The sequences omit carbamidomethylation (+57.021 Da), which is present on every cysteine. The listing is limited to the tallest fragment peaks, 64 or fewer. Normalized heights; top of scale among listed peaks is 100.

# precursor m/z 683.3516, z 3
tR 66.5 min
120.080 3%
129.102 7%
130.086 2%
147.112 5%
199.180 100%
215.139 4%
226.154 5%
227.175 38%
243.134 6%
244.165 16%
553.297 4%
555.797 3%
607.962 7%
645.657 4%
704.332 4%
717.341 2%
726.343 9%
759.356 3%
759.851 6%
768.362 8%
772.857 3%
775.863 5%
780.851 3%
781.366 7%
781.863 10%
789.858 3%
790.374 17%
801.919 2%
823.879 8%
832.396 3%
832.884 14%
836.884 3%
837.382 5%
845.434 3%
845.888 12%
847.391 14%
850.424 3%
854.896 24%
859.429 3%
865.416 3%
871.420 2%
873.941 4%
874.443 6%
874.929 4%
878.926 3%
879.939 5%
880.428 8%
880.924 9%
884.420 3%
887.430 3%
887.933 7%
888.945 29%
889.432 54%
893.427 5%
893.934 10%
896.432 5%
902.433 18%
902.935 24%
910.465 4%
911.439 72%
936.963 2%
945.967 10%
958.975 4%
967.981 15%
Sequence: unidentified

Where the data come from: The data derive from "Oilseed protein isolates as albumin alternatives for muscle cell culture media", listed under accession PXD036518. Alkaline extraction (pH 12.5), acid precipitation (pH 4.5), resolubilization at pH 7.2, 3 kDa ultrafiltration; DTT/IAA, S-trap trypsin digestion; nanoLC C18 100-min gradient, Orbitrap Exploris 480 DDA. Sample details: organism: Brassica napus; material: rapeseed protein isolate; extract: alkaline extraction, acid precipitation, soluble at pH 7.2, ultrafiltration 3 kDa. The protease here was trypsin. The instrument was Orbitrap Exploris 480, and the fragmentation method was HCD.